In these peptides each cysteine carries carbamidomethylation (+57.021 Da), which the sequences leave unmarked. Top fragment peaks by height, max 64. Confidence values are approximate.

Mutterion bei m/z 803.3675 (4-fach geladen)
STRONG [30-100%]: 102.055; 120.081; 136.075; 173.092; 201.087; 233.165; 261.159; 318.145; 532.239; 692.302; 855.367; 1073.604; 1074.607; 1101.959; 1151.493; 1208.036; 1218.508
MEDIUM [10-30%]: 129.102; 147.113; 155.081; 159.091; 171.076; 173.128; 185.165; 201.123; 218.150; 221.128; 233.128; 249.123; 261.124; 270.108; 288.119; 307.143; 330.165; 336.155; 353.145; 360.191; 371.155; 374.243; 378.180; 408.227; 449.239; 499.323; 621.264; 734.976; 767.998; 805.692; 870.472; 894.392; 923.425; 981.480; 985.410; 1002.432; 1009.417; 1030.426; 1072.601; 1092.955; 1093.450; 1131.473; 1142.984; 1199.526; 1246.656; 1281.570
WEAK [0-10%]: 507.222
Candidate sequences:
1. AESTFLFLVGQDDHNW(+3.99)KSEFYANEACK, 80%
Ion assignments: y1 at 147.113, y2 at 307.143, y3 at 378.180, y4 at 507.222, y5 at 621.264, y6 at 692.302, y7 at 855.367, y8 at 1002.432, y9 at 1131.473, y10 at 1218.508, y14²⁺ at 894.392, y16²⁺ at 1009.417, y18²⁺ at 1101.959, y18³⁺ at 734.976, y19²⁺ at 1151.493, y19³⁺ at 767.998, y20²⁺ at 1208.036, y20³⁺ at 805.692, y21²⁺ at 1281.570, b2 at 201.087, b3 at 288.119, y1-H2O at 129.102, y8-NH3 at 985.410, y18-H2O²⁺ at 1092.955, y18-NH3²⁺ at 1093.450, y19-NH3²⁺ at 1142.984, y20-NH3²⁺ at 1199.526, b3-H2O at 270.108, b4-H2O at 371.155, a2 at 173.092, int(TF-CO) at 221.128, int(FL-CO) at 233.165, int(TF) at 249.123, int(FL) at 261.159, int(STF-H2O) at 318.145, int(STF) at 336.155, int(LFL) at 374.243, int(FLF) at 408.227, int(STFL) at 449.239, imm. E at 102.055, imm. F at 120.081, imm. Y at 136.075, imm. W at 159.091

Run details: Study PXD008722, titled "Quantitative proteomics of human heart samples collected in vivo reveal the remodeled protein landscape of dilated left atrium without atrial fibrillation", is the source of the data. Organism: Homo sapiens. Sample conditions: material: right atrium biopsy; clinical group: mitral valve regurgitation; fraction: 1. Proteolytic enzyme: trypsin. Spectra from Q Exactive, fragmentation method HCD.